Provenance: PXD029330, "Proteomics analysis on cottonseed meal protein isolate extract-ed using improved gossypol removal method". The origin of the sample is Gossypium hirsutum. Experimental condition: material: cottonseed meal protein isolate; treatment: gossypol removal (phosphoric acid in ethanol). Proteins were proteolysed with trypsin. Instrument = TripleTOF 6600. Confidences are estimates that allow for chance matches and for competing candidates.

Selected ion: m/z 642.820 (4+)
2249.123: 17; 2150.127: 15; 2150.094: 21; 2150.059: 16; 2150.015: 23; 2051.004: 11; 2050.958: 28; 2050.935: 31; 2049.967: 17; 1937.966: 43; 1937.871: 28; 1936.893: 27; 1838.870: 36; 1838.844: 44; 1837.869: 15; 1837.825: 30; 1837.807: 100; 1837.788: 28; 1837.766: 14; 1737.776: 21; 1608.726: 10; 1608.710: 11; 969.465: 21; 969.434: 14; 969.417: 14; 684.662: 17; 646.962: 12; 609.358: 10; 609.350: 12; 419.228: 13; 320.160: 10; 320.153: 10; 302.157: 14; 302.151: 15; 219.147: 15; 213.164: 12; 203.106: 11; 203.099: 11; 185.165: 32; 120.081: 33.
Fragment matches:
ion	m/z
y16	1838.844
immonium F	120.081
y18	2050.958
y17	1937.871
y15	1737.776
y17^2+	969.465
y20	2249.123
y19	2150.059
b3-18	302.151
b4	419.228
y5	609.350
y14	1608.726
b3	320.160
Call: ATFVVLVTEGNGHVEM[+15.9949]VC[+57.0215]PHLSR (90%)
Modified residues: oxidation on M16 and carbamidomethylation on C18
Intensity explained: 31%
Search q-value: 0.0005
Order not shown by the fragments: A1-F3, G10-C18, P19-R23